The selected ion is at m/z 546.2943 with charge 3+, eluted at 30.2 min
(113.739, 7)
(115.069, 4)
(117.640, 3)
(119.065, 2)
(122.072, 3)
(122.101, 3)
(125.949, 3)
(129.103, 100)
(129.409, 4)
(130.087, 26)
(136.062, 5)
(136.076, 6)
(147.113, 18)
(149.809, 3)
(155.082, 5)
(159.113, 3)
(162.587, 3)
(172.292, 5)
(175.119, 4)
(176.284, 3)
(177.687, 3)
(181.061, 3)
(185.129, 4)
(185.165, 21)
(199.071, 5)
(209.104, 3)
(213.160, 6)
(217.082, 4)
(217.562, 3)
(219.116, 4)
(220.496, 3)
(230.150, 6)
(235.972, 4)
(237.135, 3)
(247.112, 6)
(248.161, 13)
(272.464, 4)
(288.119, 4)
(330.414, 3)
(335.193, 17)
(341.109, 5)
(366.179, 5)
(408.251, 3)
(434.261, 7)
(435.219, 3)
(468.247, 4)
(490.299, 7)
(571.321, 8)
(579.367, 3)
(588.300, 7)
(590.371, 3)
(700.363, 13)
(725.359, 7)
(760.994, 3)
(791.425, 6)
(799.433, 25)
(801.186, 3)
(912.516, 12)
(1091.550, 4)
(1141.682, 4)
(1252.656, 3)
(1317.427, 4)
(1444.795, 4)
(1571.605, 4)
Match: KTDATAHIVEHVSTK
Match probability: 99%
Chemical formula: C70H117N21O24 | Precursor error: +1.9 ppm | Intensity explained: 56% | Backbone bonds with an ion: 10 of 14 | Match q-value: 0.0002 | Stretches of unproven order: K1-T2, D3-A6
Peak annotations:
mz,ion
147.113,y1
248.161,y2
335.193,y3
434.261,y4
571.321,y5
700.363,y6
799.433,y7
912.516,y8
230.150,b2
588.300,b6
725.359,b7
129.103,y1-H2O
130.087,y1-NH3
288.119,internal TDA
366.179,internal VEH

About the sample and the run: Proteins were subjected to digestion with trypsin. Acquisition instrument: Q Exactive.